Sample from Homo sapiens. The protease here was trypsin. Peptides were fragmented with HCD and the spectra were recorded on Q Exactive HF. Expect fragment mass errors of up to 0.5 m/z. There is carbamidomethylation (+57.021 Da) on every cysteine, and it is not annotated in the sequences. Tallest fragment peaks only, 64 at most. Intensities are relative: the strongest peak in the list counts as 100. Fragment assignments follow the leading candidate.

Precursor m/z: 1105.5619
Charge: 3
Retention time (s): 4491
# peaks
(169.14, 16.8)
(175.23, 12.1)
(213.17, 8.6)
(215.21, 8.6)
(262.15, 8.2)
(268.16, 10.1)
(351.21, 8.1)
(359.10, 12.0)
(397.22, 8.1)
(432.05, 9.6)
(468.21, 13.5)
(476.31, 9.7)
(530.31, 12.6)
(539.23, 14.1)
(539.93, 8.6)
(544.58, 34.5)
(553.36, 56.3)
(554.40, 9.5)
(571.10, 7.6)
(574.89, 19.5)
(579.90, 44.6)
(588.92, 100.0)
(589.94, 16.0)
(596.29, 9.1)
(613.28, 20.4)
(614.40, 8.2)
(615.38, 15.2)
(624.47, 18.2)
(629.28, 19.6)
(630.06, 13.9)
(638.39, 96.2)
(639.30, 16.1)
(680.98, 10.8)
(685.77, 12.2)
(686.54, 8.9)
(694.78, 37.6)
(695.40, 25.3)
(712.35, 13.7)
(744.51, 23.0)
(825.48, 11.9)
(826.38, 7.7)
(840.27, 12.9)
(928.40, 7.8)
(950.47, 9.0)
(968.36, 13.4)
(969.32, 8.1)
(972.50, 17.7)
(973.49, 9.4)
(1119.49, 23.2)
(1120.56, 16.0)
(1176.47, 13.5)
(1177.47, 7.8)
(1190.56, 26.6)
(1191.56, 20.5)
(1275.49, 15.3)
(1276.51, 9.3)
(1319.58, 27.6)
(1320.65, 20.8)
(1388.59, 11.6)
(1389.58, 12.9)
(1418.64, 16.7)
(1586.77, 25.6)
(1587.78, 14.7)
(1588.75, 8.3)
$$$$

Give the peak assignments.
[(588.92, "b10^2"), (638.39, "b11^2"), (553.36, "b9^2"), (579.90, "b10-H2O^2"), (694.78, "b12^2"), (1319.58, "y11"), (1190.56, "y10"), (1586.77, "y14"), (1119.49, "y9"), (744.51, "b13^2"), (1320.65, "y11 M+1"), (1191.56, "y10 M+1"), (613.28, "y5"), (972.50, "y8"), (1418.64, "y12"), (1120.56, "y9 M+1"), (1275.49, "b11"), (1587.78, "y14 M+1"), (712.35, "y6"), (1176.47, "b10"), (968.36, "b8"), (840.27, "b7"), (825.48, "y7"), (1388.59, "b12"), (680.98, "y18^3"), (476.31, "y4"), (973.49, "y8 M+1"), (1276.51, "b11 M+1"), (596.29, "y5-NH3 or y10^2"), (614.40, "y5 M+1"), (969.32, "b8 M+1"), (1177.47, "b10 M+1"), (826.38, "y7 M+1")]

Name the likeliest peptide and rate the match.
  ELEESHDQHAVLVLQPAVEAFFLVHATER (secure, 99%)